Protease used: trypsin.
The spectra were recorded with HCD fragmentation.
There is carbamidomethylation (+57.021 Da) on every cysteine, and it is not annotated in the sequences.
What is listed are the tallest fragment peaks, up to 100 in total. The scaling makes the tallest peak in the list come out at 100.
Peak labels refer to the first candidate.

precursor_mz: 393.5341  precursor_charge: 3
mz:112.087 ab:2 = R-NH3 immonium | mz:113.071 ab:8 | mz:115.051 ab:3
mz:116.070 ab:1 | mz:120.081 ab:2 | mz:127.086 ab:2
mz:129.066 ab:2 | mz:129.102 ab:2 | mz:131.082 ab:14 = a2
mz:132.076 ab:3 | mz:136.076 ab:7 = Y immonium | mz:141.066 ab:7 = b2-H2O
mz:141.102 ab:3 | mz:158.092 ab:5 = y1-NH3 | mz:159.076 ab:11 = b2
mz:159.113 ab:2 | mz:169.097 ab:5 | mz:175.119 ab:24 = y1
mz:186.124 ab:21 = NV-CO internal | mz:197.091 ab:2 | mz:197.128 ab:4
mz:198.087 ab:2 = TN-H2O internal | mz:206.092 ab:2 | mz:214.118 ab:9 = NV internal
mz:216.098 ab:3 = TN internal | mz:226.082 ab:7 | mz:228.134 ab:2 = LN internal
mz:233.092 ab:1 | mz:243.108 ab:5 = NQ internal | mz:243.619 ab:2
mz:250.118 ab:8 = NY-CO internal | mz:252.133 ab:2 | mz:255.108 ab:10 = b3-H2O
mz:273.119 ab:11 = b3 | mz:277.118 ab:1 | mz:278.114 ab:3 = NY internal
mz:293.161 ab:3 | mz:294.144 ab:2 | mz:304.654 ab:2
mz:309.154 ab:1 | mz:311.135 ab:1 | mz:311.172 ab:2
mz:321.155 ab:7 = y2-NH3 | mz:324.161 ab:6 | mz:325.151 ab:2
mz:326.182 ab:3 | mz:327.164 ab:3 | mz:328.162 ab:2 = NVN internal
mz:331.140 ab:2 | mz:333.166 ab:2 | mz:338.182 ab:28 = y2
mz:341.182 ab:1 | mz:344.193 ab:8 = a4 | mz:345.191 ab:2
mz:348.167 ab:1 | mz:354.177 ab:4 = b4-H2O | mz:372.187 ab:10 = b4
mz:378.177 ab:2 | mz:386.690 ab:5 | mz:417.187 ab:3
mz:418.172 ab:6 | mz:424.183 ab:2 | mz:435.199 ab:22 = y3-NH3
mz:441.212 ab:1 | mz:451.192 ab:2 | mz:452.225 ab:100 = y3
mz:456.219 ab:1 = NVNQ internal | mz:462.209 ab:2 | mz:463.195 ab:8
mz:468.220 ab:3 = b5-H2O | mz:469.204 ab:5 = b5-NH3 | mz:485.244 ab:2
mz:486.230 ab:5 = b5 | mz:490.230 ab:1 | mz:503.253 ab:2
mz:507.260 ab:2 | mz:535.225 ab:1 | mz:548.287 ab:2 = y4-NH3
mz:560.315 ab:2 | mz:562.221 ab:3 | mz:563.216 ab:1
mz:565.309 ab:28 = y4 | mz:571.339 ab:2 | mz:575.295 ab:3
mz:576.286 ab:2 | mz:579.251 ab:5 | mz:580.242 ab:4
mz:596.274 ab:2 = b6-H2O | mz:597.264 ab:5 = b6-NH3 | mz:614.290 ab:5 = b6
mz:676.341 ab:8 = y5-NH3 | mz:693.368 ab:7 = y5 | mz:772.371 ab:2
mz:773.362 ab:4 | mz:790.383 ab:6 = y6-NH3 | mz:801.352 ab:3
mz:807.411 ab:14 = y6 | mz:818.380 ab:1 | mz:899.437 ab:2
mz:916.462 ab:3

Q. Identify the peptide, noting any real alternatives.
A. GTNVNQLNYR
Match probability: 99%

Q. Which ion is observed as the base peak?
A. Peak at m/z 452.225, assigned y3: the last 3 residues (NYR), charge 1+.